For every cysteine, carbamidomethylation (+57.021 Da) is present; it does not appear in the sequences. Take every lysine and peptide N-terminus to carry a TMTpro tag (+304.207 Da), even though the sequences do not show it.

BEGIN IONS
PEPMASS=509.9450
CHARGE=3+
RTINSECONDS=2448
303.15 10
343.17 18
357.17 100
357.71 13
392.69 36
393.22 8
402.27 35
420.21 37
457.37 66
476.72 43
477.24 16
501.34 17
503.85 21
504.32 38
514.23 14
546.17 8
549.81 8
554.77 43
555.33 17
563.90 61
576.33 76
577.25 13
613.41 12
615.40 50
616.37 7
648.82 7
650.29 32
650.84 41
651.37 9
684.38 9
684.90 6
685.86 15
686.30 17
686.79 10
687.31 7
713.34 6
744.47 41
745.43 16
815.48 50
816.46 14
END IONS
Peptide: DGVHAENVVAGR
Certainty: confident
Modifications: only the fixed ones
Molecular formula: C58[13C]7H107N19[15N]2O21
Cleavages seen: 10 of 11
Source protein: Proline--tRNA ligase (proS, A0A291QGY0)
Organism: Streptomyces formicae
Neutral mass: 1526.813 Da
Residues whose order the peaks leave open: G11-R12
Labelled peaks: 303.15 is y_3+, 357.17 is b_4++, 392.69 is b_5++, 402.27 is y_4+, 420.21 is b_1+, 457.37 is b_6++, 476.72 is y_9++, 477.24 is b_2+, 501.34 is y_5+, 504.32 is prec-H2O+++, 514.23 is b_7++, 554.77 is y_11++, 563.90 is b_8++, 576.33 is b_3+, 577.25 is b_3+ iso1, 613.41 is b_9++, 615.40 is y_6+, 616.37 is y_6+ iso1, 648.82 is b_10++, 713.34 is b_4+, 744.47 is y_7+, 745.43 is y_7+ iso1, 815.48 is y_8+, 816.46 is y_8+ iso1

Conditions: The analysed material came from Streptomyces formicae. Peptides were produced with trypsin as the protease. Mass spectrometer: Orbitrap Eclipse. Fragmentation method: CID. Fragment tolerance: 0.5 m/z.